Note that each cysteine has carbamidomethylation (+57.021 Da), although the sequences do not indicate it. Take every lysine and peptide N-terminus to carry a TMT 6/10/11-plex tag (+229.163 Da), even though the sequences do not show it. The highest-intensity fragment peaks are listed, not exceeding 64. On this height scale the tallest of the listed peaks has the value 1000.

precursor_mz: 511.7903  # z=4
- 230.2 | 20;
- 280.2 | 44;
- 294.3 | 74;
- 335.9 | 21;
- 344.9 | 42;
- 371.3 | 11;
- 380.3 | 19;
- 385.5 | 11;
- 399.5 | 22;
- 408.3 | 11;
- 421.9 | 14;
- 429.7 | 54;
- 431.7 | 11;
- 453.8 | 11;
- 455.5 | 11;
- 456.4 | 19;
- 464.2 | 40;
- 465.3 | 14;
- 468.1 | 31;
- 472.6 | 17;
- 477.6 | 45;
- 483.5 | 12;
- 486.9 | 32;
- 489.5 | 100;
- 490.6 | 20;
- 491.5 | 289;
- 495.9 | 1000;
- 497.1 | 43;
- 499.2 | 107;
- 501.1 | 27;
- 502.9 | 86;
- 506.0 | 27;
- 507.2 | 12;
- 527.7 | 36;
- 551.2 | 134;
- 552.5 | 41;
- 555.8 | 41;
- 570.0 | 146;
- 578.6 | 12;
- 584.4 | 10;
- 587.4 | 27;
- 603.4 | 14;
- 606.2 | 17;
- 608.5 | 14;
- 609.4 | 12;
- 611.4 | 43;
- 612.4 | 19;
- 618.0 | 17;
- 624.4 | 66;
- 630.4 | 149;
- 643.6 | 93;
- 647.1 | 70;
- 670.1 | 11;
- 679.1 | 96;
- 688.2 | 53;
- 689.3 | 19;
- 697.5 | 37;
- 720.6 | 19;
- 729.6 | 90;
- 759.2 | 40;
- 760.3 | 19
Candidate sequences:
1. KPIGGNIM(ox)AHSSTTR, probability 99%
Theoretical neutral mass: 2043.1301 Da
Mass error: +1.0 ppm
Backbone bonds with an ion: 6 of 14
Stretches of unproven order: P2-I7, S12-R15
Matched peaks: 570.0 b7++; 551.2 y5+; 679.1 b9++; 643.6 b8++; 729.6 y14++; 294.3 b1++; 688.2 y6+; 464.2 y4+; 759.2 y7+; 587.4 b1+; 760.3 y7+ iso1; 689.3 y6+ iso1; 465.3 y4+ iso1

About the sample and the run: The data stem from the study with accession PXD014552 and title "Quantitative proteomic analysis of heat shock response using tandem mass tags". The analysed material came from Saccharomyces cerevisiae. Expect fragment mass errors of up to 0.5 m/z.